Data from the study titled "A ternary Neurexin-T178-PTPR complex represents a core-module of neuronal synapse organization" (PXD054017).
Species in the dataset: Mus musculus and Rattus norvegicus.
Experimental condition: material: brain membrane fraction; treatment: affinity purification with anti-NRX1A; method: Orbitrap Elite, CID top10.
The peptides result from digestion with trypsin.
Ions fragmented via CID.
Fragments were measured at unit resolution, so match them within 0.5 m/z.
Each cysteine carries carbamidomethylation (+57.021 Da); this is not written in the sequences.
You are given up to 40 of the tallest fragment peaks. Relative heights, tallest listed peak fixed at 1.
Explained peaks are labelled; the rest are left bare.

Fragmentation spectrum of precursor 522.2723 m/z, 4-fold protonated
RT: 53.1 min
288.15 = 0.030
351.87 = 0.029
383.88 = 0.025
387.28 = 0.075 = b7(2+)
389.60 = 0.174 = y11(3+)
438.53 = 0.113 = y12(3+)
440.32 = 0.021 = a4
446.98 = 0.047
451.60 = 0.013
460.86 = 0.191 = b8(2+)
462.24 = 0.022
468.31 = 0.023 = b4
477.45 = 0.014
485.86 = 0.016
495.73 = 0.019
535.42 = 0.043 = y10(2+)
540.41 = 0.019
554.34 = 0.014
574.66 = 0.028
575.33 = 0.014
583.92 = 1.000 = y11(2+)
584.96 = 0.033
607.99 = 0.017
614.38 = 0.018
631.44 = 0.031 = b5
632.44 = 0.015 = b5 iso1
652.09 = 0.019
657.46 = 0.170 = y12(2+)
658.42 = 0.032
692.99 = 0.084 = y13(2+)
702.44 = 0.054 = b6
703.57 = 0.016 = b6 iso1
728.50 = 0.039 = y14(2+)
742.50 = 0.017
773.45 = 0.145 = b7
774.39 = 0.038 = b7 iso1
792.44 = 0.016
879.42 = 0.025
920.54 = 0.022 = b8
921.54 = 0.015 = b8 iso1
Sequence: KEPLYAAFPGSHLTNGDLR
Reliability: 90%
Molecular formula: C94H144N26O28 | Theoretical neutral mass: 2085.0643 Da | Order not shown by the fragments: K1-L4, G10-R19